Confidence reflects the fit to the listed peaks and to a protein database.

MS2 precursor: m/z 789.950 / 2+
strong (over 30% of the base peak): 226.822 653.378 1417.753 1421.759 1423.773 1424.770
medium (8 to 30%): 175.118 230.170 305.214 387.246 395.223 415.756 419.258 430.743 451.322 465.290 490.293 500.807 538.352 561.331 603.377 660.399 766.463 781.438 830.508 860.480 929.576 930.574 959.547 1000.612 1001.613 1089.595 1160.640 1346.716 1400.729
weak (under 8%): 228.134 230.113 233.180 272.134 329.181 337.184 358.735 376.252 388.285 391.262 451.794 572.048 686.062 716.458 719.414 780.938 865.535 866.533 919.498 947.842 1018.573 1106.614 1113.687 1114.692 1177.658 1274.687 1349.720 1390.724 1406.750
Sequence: (+304.21)-NAAVEAVFALNR
P(correct): 99%
PTMs: a TMTpro tag on the N-terminus
Backbone bonds with an ion: 9 of 11
Peak labels: {"860.480": "b6", "419.258": "b1", "1089.595": "y10", "1160.640": "y11", "781.438": "p-NH3++", "561.331": "b3", "175.118": "y1", "660.399": "b4", "959.547": "b7", "490.293": "b2", "305.214": "intact tag", "1018.573": "y9", "919.498": "y8", "719.414": "y6", "780.938": "p-H2O++", "1106.614": "b8", "391.262": "a1", "1177.658": "b9", "272.134": "y2-NH3"}

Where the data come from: Digestion protease: trypsin. Recorded on Orbitrap Fusion Lumos.